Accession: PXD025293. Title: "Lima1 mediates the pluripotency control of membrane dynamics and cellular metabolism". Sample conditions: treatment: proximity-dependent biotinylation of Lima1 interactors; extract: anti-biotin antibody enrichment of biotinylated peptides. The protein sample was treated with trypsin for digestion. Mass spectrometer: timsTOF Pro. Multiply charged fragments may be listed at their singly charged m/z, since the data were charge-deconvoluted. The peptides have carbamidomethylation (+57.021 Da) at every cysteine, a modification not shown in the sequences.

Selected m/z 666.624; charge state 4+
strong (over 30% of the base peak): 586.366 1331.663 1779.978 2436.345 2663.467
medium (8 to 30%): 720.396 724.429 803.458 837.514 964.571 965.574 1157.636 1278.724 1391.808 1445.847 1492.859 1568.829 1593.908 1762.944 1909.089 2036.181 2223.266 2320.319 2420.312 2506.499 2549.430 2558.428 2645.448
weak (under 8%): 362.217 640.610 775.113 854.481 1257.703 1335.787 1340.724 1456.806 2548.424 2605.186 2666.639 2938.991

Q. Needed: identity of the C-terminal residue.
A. Arginine [R].

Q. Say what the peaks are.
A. 586.366 = y5 | 362.217 = y6 2+ +H | 964.571 = y8 +QL | 1278.724 = y11 +NSL | 1391.808 = y12 +L | 1492.859 = y13 +T | 1593.908 = y14 +T | 1779.978 = y15 +W | 2036.181 = y17 +KK | 2436.345 = y20 +DVW | 2549.430 = y21 +I | 1762.944 = y15-NH3 | 1568.829 = b13-H2O | 2663.467 = prec | 965.574 = y8 13C

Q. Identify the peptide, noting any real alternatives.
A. NIDVWKKWTTLNSLQLHGLQLR, probability 99%